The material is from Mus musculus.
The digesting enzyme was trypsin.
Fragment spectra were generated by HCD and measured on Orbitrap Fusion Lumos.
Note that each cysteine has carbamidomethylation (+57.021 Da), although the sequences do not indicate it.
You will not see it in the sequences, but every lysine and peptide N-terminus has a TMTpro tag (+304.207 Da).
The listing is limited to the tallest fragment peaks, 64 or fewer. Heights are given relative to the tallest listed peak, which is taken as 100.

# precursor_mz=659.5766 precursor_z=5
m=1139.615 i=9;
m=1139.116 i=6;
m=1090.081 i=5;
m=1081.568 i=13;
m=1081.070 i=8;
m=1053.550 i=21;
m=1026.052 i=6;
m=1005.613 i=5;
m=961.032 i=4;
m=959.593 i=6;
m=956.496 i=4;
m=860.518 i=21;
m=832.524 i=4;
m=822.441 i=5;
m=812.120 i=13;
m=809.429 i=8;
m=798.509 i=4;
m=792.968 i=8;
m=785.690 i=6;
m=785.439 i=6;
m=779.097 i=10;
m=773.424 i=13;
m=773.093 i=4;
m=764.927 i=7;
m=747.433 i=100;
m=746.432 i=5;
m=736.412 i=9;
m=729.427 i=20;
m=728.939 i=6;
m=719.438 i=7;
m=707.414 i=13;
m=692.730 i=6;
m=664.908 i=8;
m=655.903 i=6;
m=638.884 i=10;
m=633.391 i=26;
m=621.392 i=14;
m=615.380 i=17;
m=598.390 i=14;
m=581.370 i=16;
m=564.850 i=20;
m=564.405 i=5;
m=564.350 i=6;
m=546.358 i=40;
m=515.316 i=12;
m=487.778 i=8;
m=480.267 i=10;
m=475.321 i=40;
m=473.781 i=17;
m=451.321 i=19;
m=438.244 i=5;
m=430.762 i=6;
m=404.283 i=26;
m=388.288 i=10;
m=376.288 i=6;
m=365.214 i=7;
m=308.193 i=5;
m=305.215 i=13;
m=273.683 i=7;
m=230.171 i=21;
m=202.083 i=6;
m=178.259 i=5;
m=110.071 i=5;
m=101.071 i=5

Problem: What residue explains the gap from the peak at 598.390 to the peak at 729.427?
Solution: Gap of 131.037 observed, consistent with residue mass 131.040 for methionine (M).

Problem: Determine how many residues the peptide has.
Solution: Peptide length = 18 residues.

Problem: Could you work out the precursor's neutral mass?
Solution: Using (m/z − 1.00728) × 5, the mass is 3292.847 Da.

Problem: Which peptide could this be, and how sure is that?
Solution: {"VAASNIVQMKDDHDKMFK": "99%"}

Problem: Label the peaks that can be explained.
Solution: {"y1 +K": 451.321, "y2 +F": 598.390, "y3 +M": 729.427, "y3²⁺": 365.214, "y4²⁺ +K": 581.370, "y5²⁺ +D": 638.884, "y6²⁺ +H": 707.414, "y7²⁺ +D": 764.927, "y8²⁺ +D": 822.441, "y9³⁺ +K": 692.730, "y10³⁺ +M": 736.412, "y11³⁺ +Q": 779.097, "y12³⁺ +V": 812.120, "b1 +V": 404.283, "b2 +A": 475.321, "b3 +A": 546.358, "b4 +S": 633.391, "b5 +N": 747.433, "b6 +I": 860.518, "b7 +V": 959.593, "b4-H2O": 615.380, "a1": 376.288, "a5": 719.438, "a6": 832.524, "internal SN": 202.083, "internal MK": 564.350, "immonium Q": 101.071, "immonium H": 110.071, "intact tag": 305.215}
Another precursor seems to contribute: KYEVLSQQPFTLDHAPR (4+), giving y4 480.267, y7 809.429, y8 956.496, y9 1053.550